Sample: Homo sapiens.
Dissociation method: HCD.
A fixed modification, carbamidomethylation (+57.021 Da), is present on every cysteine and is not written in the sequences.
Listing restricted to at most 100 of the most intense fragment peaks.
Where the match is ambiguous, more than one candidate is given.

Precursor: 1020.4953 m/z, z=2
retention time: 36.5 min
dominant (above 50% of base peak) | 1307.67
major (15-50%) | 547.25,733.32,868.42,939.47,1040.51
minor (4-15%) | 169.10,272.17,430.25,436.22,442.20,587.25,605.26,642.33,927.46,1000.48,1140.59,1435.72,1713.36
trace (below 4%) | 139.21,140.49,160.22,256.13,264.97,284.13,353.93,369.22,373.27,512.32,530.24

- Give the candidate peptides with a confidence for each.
  1) ADPASYQPAVTAPEPDASPR [0.99]

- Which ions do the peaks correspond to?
  169.10: internal PA
256.13: a3
272.17: y2
284.13: b3
430.25: y4
442.20: b5
547.25: internal PASYQ
587.25: b6-H2O
605.26: b6
642.33: y6
733.32: b7
868.42: y8
927.46: y18^2+
939.47: y9
1000.48: b10
1040.51: y10
1307.67: y13
1435.72: y14

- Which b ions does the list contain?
  b3, b5, b6, b7 and b10.

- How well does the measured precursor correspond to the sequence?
  Using the theoretical m/z of 1020.4871, one obtains an error of +8.1 ppm.